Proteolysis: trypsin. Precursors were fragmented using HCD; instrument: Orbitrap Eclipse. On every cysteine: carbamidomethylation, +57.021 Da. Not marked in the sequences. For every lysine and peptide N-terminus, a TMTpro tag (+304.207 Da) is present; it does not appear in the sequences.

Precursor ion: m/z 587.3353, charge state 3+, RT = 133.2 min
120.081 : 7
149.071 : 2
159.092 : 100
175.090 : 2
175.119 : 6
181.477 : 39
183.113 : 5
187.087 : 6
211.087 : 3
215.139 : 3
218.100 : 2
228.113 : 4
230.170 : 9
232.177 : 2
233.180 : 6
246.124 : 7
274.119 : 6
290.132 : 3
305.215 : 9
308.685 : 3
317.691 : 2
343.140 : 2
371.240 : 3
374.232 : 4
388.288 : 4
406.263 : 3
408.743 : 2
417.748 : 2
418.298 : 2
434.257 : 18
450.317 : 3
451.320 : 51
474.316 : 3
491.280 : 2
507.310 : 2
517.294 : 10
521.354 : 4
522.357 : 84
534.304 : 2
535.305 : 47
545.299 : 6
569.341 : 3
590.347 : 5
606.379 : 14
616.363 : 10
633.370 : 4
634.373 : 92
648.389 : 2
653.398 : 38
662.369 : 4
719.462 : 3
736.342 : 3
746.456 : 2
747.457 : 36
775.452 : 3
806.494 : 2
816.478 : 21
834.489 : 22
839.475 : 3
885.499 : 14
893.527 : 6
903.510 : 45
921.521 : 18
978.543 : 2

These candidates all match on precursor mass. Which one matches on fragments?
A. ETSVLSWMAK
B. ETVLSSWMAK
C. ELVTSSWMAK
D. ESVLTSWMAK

B: ETVLSSWMAK.

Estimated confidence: 0.99
Annotation: 159.09 [immonium W], 246.12 [internal SW-CO], 274.12 [internal SW], 305.22 [whole tag], 406.26 [a1], 434.26 [b1], 451.32 [y1], 507.31 [a2], 517.29 [b2-H2O], 522.36 [y2], 535.31 [b2], 606.38 [a3], 616.36 [b3-H2O], 634.37 [b3], 653.40 [y3], 719.46 [a4], 747.46 [b4], 806.49 [a5], 816.48 [b5-H2O], 834.49 [b5], 839.48 [y4], 893.53 [a6], 903.51 [b6-H2O], 921.52 [b6]